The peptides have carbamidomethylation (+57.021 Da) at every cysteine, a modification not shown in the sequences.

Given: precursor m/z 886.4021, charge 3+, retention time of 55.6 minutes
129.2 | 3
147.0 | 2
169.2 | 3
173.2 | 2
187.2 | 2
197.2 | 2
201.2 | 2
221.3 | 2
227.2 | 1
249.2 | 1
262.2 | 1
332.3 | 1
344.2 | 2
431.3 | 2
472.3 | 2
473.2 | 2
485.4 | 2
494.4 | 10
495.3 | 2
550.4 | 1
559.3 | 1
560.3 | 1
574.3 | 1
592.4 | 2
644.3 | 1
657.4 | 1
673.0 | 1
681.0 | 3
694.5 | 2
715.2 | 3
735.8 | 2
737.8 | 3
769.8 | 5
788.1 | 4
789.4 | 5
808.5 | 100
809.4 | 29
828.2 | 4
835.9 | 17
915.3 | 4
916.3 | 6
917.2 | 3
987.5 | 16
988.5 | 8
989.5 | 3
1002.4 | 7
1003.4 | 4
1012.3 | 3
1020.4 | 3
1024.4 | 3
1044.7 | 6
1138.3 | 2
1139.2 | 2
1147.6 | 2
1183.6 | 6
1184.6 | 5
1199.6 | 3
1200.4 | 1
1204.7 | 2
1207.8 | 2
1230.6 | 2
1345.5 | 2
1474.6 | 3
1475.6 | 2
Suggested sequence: DENERASLSPMDEPVPDSESPVEK
Conf.: high
Alternatives: nothing close
Mods: none; Formula: C109H173N29O46S; Calculated monoisotopic mass: 2656.1810 Da; Precursor error: +1.3 ppm; Share of listed intensity explained: 30%; Protein match: Microtubule-associated protein 1B (Map1b, P14873); Location: 1365-1388; Measured neutral mass: 2656.184 Da
What each peak is: 129.2 y1-H2O | 472.3 y4 | 494.4 y9++ | 592.4 y11++ | 644.3 b5 | 715.2 b6 | 737.8 b13++ | 835.9 b15++ | 915.3 b8 | 987.5 y9 | 988.5 y9 M+1 | 1002.4 b9 | 1003.4 b9 M+1 | 1183.6 y11 | 1184.6 y11 M+1 | 1230.6 b11 | 1345.5 b12 | 1474.6 b13 | 1475.6 b13 M+1

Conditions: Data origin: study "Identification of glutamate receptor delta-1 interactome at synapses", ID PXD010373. Sample organism: Mus musculus. Experimental condition: strain: Swiss; material: brain synaptic membrane fraction; time: postnatal day 15; extract: immunoprecipitation, on-bead tryptic digest. The protein sample was treated with trypsin for digestion. Spectra were acquired by HCD fragmentation; the instrument was Orbitrap Fusion Lumos. Expect fragment mass errors of up to 0.5 m/z.